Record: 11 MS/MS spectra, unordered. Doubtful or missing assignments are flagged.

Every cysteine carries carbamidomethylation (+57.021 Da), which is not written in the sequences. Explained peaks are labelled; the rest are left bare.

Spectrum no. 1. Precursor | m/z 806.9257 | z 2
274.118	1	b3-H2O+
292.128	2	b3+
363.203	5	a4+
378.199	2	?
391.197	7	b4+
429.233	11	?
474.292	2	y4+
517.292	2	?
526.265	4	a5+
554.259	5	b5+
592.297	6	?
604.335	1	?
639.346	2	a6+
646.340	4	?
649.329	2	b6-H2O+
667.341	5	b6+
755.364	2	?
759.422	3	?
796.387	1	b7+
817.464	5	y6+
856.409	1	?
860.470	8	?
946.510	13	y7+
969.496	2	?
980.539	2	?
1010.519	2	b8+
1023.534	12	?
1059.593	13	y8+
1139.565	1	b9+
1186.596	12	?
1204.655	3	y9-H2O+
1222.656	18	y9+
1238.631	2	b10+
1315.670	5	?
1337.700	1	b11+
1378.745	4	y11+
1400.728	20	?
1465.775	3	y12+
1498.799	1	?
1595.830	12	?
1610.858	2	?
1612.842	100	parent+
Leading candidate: FSGVYLEK[hydroxyisobutyryl]EVVEK, very likely

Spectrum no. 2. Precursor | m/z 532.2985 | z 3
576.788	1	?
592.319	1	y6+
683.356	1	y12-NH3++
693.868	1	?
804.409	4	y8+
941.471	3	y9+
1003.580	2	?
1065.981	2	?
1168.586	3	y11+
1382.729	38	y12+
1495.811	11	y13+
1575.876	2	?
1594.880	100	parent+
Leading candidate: VLK[hydroxyisobutyryl]QVHPDTGISSK, toss-up

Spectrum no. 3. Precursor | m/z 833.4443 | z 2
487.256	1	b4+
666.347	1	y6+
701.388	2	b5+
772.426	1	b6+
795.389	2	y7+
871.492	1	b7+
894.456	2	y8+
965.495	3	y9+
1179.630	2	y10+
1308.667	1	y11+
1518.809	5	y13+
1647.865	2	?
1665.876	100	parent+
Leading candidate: FPLEK[hydroxyisobutyryl]AVEAFETAK, very likely

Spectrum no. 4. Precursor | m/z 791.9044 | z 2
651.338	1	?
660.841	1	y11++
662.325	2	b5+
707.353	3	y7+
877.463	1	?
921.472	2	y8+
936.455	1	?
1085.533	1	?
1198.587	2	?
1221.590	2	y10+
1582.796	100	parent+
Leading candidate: VYVHYK[hydroxyisobutyryl]GMLSDGK, long shot

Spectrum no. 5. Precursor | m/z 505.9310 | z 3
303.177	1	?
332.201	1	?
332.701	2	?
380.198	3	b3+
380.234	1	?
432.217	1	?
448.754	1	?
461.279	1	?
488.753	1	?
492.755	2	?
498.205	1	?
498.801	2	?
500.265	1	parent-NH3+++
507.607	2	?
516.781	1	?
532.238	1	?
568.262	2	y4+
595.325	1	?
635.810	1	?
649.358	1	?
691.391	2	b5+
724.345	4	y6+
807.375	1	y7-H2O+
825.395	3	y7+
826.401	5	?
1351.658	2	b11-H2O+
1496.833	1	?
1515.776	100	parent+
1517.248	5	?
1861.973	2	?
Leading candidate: HKNPK[hydroxyisobutyryl]TGVYEEK, long shot

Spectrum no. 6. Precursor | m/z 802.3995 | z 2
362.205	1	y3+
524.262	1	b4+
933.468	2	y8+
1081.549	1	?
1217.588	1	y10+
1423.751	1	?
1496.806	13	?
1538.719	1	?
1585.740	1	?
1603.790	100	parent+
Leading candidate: SLWHFGGNEK[hydroxyisobutyryl]SQK, toss-up

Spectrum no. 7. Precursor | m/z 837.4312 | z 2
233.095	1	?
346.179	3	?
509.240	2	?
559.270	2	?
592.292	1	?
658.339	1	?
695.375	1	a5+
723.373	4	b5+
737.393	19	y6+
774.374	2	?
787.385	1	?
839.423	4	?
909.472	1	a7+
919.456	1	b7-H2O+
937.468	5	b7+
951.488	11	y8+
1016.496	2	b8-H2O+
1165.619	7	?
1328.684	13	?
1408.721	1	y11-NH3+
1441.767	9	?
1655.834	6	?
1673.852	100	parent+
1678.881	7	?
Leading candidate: TM[Oxidation]IYK[Butyryl]DVPENLHK, long shot

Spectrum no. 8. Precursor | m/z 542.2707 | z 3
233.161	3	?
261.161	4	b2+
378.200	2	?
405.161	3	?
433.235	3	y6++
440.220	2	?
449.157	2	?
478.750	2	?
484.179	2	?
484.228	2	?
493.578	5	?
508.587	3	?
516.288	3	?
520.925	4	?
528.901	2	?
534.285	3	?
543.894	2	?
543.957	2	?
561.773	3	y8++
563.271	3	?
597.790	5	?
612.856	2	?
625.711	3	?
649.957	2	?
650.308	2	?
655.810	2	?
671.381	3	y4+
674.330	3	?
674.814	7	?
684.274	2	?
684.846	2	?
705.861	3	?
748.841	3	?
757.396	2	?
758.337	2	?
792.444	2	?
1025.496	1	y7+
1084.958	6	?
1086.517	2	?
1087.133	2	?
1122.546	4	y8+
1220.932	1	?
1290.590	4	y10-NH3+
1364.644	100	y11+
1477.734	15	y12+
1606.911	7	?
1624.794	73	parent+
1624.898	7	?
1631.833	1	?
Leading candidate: FLGNAPCGHYK[hydroxyisobutyryl]FK, likely; else FLGNAPCGHYKFK[hydroxyisobutyryl], long shot
The site of the modification is ambiguous.

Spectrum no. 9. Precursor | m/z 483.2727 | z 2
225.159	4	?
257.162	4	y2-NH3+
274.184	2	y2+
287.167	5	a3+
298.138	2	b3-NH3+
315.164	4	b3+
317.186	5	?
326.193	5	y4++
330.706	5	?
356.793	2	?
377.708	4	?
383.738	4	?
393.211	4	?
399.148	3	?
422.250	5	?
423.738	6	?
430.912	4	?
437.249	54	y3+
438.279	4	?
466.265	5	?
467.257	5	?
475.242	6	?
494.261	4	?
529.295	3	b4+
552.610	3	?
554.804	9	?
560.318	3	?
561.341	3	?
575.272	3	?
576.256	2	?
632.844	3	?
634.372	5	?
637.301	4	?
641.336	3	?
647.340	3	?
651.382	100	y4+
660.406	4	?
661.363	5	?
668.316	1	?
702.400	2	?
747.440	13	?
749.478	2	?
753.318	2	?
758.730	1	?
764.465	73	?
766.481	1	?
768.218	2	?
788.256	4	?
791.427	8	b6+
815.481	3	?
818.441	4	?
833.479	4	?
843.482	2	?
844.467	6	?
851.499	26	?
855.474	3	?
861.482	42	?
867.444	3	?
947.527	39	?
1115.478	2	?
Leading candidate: AKDK[hydroxyisobutyryl]YVR, very likely

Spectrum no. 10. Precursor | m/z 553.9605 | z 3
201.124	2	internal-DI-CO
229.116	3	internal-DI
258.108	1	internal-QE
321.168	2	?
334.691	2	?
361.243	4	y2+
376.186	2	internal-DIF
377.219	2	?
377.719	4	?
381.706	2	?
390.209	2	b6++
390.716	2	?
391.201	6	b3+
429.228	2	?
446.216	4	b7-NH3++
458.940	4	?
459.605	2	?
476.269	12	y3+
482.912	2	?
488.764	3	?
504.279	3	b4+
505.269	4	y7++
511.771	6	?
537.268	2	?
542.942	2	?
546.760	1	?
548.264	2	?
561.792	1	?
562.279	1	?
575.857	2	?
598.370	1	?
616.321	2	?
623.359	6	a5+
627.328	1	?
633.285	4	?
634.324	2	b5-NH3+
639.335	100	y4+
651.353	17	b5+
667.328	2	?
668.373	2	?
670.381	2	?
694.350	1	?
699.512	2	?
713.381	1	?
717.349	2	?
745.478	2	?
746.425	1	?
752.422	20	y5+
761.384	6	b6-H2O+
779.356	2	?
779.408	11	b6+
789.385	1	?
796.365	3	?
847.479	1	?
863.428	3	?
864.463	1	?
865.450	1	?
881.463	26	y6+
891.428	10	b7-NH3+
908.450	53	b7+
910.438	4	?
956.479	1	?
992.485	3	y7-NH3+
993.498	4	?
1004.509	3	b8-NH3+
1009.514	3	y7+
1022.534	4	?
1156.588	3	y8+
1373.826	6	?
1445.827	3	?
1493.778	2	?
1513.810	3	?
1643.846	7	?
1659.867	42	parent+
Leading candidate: FKDIFQEIYDK[hydroxyisobutyryl]K, very likely

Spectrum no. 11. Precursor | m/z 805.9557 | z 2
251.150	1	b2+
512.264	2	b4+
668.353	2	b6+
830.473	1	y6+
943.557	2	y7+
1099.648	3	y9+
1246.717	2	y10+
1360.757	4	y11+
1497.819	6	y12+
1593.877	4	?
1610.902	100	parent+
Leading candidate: IHNFGVIQEK[hydroxyisobutyryl]LAR, likely

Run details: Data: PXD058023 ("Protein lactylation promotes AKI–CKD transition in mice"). Sample origin: Mus musculus. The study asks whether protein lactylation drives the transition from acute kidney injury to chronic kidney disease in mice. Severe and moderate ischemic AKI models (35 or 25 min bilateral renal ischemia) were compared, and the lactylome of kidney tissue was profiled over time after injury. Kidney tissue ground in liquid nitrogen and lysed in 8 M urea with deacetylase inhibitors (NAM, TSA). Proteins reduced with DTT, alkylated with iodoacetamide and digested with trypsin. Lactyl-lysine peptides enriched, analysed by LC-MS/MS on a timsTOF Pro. Digestion enzyme: trypsin. Recorded on timsTOF Pro. Charge deconvolution was applied to those fragments whose charge was readable.